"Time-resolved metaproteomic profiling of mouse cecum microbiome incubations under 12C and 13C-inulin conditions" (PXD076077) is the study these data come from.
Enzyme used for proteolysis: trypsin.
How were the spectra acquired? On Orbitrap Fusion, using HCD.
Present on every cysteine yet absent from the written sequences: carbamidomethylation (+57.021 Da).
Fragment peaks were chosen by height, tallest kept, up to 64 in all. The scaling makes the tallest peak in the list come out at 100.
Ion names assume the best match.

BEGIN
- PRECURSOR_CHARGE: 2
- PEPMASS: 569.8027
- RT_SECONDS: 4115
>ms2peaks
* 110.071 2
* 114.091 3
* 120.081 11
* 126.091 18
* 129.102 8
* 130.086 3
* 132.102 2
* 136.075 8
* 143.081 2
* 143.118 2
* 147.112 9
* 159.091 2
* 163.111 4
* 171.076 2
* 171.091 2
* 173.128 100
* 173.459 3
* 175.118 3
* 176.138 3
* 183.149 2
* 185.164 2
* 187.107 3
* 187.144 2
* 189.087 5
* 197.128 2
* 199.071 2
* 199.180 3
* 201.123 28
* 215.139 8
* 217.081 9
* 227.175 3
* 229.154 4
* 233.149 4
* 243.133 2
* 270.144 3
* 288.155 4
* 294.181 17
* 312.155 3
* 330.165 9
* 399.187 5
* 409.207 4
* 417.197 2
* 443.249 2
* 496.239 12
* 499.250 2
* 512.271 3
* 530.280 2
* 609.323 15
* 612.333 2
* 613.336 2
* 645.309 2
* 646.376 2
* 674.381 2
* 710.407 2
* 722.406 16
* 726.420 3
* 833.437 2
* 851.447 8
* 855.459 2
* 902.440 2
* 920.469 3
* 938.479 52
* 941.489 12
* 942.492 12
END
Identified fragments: {"147.112": "y1 +K", "294.181": "y2 +F", "409.207": "y3 +D", "496.239": "y4 +S", "609.323": "y5 +L", "722.406": "y6 +L", "851.447": "y7 +E", "938.479": "y8 +S", "201.123": "b2 +SL", "288.155": "b3 +S", "417.197": "b4 +E", "530.280": "b5 +L", "129.102": "y1-H2O", "130.086": "y1-NH3", "833.437": "y7-H2O", "920.469": "y8-H2O", "270.144": "b3-H2O", "399.187": "b4-H2O", "512.271": "b5-H2O", "173.128": "a2", "189.087": "internal SE-CO", "199.071": "internal SE-H2O", "199.180": "internal LL-CO", "215.139": "internal EL-CO", "217.081": "internal SE", "227.175": "internal LL", "243.133": "internal EL", "312.155": "internal LSE-H2O", "330.165": "internal LSE", "443.249": "internal LSEL", "120.081": "F immonium"}
Candidate sequences:
* SLSELLSDFK: 0.99
Formula: C51H83N11O18
Calculated mass: 1137.5918 Da
Error: -0.8 ppm
Matched intensity: 75%
Bond coverage: 8 of 9
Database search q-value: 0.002
Neutral mass: 1137.591 Da
Order taken from the database: S1-L2